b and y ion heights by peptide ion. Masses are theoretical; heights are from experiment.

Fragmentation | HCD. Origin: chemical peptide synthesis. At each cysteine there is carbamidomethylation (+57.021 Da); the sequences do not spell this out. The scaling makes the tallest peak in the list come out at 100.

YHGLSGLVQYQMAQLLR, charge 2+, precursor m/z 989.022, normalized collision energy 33
175.119	12	y1
288.203	5	y2
301.130	100	b2
358.151	53	b3
401.287	5	y3
471.235	14	b4
529.346	5	y4
558.267	8	b5
600.383	8	y5
615.289	8	b6
689.335	1	b12++
728.373	16	b7
731.423	10	y6
810.451	1	y14++
827.441	12	b8
838.961	1	y15++
859.482	14	y7
907.491	25	y16++
955.500	7	b9
1022.545	23	y8
1118.563	3	b10
1150.604	37	y9
1246.621	3	b11
1249.672	32	y10
1362.756	8	y11
1377.662	1	b12
1419.778	21	y12
1448.699	1	b13
1506.810	33	y13
1619.894	7	y14
1676.915	34	y15

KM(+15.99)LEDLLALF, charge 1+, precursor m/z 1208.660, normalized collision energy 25
518.264	5	b4
633.291	13	b5
746.375	20	b6
859.459	41	b7
930.496	60	b8
1043.581	100	b9

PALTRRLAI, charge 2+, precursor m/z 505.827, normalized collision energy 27
132.102	49	y1
169.097	77	b2
282.181	31	b3
348.219	95	b6++
404.761	55	b7++
440.280	100	b8++

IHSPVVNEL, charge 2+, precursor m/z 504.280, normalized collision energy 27
132.102	43	y1
251.150	34	b2
261.145	13	y2
317.190	8	b6++
338.182	37	b3
374.211	9	b7++
375.187	16	y3
435.235	1	b4
438.732	16	b8++
534.303	100	b5
633.372	76	b6
747.415	86	b7
757.409	2	y7
876.457	64	b8

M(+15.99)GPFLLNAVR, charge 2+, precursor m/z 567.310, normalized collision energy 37
175.119	28	y1
205.064	23	b2
274.187	7	y2
302.117	10	b3
343.221	1	y6++
345.224	11	y3
416.756	1	y7++
449.185	5	b4
459.267	42	y4
465.282	14	y8++
493.793	1	y9++
562.269	2	b5
572.352	100	y5
675.353	1	b6
685.436	83	y6
832.504	49	y7
929.557	50	y8
986.578	31	y9

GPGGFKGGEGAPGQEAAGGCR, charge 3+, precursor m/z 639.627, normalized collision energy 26
155.081	4	b2
175.119	1	y1
212.103	1	b3
392.171	3	y3
416.193	2	b5
422.701	2	b10++
424.688	2	y8++
449.193	19	y4
458.220	4	b11++
501.725	100	y10++
506.746	2	b12++
520.230	21	y5
535.257	2	b13++
537.243	3	y11++
544.288	3	b6
591.267	24	y6
599.286	4	b14++
658.331	1	b8
663.807	10	b15++
699.326	6	b16++
720.309	20	y7
734.844	2	b17++
751.344	1	y16++
787.373	3	b9
824.878	2	y17++
844.395	5	b10
848.368	5	y8
881.900	2	y19++
905.389	10	y9
915.432	64	b11
1002.442	12	y10
1069.506	3	b13
1197.565	1	b14

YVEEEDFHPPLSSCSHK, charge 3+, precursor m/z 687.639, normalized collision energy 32
147.113	2	y1
263.139	22	b2
284.172	3	y2
371.204	1	y3
392.182	2	b3
458.221	2	y8++
506.748	19	y9++
575.277	7	y10++
648.811	3	y11++
705.298	7	y6
706.325	3	y12++
770.846	9	y13++
835.367	12	y14++
899.889	50	y15++
915.435	17	y8
949.423	11	y16++
1012.488	100	y9
1149.547	6	y10